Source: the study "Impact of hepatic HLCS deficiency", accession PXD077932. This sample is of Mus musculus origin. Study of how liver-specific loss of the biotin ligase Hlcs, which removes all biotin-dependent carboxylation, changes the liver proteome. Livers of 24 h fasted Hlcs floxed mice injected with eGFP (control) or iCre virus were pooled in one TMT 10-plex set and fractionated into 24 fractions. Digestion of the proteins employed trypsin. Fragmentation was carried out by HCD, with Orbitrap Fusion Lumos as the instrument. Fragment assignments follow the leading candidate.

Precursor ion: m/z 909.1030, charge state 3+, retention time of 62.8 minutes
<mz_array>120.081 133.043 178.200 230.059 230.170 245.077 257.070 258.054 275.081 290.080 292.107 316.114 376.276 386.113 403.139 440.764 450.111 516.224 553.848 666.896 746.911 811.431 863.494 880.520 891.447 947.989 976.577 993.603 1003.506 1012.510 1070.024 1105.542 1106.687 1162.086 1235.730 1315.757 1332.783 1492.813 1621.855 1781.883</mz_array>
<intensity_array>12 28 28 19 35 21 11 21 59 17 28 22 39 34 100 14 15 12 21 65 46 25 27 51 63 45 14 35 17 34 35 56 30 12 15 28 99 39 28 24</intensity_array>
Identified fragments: y1+ +K[+229.1629] = 376.276; y6+ = 880.520; y6++ = 440.764; y7+ +L = 993.603; y8+ +L = 1106.687; y8++ = 553.848; y9+ +E = 1235.730; y10+ +P = 1332.783; y10++ = 666.896; y11+ +C[+57.0215] = 1492.813; y11++ = 746.911; y12+ +E = 1621.855; y12++ = 811.431; y13+ +C[+57.0215] = 1781.883; y13++ = 891.447; y14++ +L = 947.989; y15++ +E = 1012.510; y16++ +D = 1070.024; y17++ +A = 1105.542; y18++ +I = 1162.086; b2+ +C[+57.0215]N = 275.081; b3+ +Q = 403.139; b4+ +I = 516.224; y6-NH3+ = 863.494; y7-NH3+ = 976.577; y10-NH3+ = 1315.757; y15-H2O++ = 1003.506; b2-H2O+ = 257.070; b2-NH3+ = 258.054; b3-NH3+ = 386.113; a1+ = 133.043; DE internal = 245.077; C[+57.0215]E internal = 290.080; ADE internal = 316.114; C[+57.0215]EC[+57.0215] internal = 450.111; Imm-F = 120.081; intact tag = 230.170
Suggested sequence: C[+57.0215]NQIADELC[+57.0215]EC[+57.0215]PELLGSGFRK[+229.1629], probability 99%
Modified residues: carbamidomethylation on C1, carbamidomethylation on C9, carbamidomethylation on C11 and a TMT 6/10/11-plex tag on K21 | Molecular formula: C111[13C]4H186N31[15N]O38S3 | Precursor mass error: -0.0 ppm | Intensity explained: 94% | Bond coverage: 15 of 20 | Protein: Glutamate--cysteine ligase catalytic subunit (Gclc, P97494) | Taxon: Mus musculus | Observed mass: 2724.287 Da | Stretches of unproven order: C1-N2, G16-R20